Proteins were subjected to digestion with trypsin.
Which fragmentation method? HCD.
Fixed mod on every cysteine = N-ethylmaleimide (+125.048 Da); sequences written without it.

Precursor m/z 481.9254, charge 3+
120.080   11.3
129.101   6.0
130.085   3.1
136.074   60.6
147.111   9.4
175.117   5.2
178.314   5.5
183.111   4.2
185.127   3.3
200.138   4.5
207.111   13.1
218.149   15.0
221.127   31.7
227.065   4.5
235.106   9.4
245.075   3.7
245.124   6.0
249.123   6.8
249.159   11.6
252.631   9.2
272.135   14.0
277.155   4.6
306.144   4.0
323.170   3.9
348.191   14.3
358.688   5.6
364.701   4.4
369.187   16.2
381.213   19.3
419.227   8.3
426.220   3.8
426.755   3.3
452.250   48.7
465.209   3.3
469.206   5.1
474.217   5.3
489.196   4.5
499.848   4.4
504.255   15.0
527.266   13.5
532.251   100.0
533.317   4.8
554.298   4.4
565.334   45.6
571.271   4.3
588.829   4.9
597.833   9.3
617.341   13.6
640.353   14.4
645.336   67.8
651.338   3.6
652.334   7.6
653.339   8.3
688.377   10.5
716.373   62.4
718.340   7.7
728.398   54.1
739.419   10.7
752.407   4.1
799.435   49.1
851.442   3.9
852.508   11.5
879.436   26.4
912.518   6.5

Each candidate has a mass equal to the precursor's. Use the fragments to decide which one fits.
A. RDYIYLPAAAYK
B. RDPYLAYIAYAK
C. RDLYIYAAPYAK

RDPYLAYIAYAK, labeled B.

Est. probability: 99%
Peak annotations: {"147.11": "y1", "218.15": "y2", "381.21": "y3", "452.25": "y4", "565.33": "y5", "728.40": "y6", "364.70": "y6++", "799.44": "y7", "912.52": "y8", "272.14": "b2", "369.19": "b3", "532.25": "b4", "645.34": "b5", "323.17": "b5++", "716.37": "b6", "358.69": "b6++", "879.44": "b7", "129.10": "y1-H2O", "130.09": "y1-NH3", "200.14": "y2-H2O", "504.26": "a4", "617.34": "a5", "688.38": "a6", "851.44": "a7", "185.13": "int. LA", "207.11": "int. AY-CO", "235.11": "int. AY", "249.16": "int. YL-CO", "277.16": "int. YL", "306.14": "int. AYA", "348.19": "int. YLA", "419.23": "int. AYIA", "136.07": "Imm-Y"}